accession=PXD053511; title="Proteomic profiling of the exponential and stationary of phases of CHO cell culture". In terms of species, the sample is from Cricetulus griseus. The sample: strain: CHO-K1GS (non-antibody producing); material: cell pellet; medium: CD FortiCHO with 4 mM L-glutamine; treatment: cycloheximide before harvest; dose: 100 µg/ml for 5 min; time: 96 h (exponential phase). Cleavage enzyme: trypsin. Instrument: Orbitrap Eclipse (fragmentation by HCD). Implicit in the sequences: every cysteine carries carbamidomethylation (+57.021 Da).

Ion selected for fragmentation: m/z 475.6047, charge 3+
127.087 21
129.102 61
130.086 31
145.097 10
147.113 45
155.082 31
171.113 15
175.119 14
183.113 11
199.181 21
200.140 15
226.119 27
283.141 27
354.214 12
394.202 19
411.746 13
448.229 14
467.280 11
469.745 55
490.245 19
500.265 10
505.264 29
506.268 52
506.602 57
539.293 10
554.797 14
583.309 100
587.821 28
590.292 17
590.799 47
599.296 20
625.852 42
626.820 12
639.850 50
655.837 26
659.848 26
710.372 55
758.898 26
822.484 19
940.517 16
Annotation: 129.102 [y1-H2O] | 130.086 [y1-NH3] | 147.113 [y1] | 469.745 [b8²⁺] | 505.264 [b9²⁺] | 554.797 [b10²⁺] | 583.309 [b11²⁺] | 625.852 [y12-H2O²⁺] | 639.850 [b12²⁺]
Leading candidate: RREPVGQDAVGLK
Conf.: 90%
Lower-ranked matches: none
Molecular formula: C60H105N21O19
Precursor error: +1.9 ppm
Intensity explained: 38%
Stretches of unproven order: R1-D8